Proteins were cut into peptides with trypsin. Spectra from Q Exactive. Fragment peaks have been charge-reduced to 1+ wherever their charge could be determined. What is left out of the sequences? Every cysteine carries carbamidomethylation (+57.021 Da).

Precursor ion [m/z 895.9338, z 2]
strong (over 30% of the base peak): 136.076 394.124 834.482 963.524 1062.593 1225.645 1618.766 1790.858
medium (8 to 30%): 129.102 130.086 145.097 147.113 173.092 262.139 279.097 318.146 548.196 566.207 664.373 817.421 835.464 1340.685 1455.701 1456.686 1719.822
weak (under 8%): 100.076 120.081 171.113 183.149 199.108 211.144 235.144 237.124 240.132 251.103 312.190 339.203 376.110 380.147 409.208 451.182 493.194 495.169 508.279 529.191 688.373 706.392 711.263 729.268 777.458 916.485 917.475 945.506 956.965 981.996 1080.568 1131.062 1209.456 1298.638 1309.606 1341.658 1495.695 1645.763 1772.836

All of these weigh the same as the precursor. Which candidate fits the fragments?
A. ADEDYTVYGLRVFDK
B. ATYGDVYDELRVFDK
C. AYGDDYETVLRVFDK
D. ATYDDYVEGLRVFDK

Option D. How many b and y ions match? 8 for A, 10 for B, 7 for C and 18 for D.

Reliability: 0.99
Peak annotations: y1 147.113, y2 262.139, y3 409.208, y4 508.279, y5 664.373, y6 777.458, y7 834.482, y8 963.524, y9 1062.593, y10 1225.645, y11 1340.685, y12 1455.701, y13 1618.766, y14 1719.822, b2 173.092, b4 451.182, b5 566.207, b6 729.268, y1-H2O 129.102, y1-NH3 130.086, y8-H2O 945.506, b3-H2O 318.146, b5-H2O 548.196, b6-H2O 711.263, a2 145.097, precursor 1790.858, int GL 171.113, int YD-CO 251.103, int YD 279.097, int TYD 380.147, int YDD 394.124, int DDYV 493.194, int TYDD 495.169, imm F 120.081, imm Y 136.076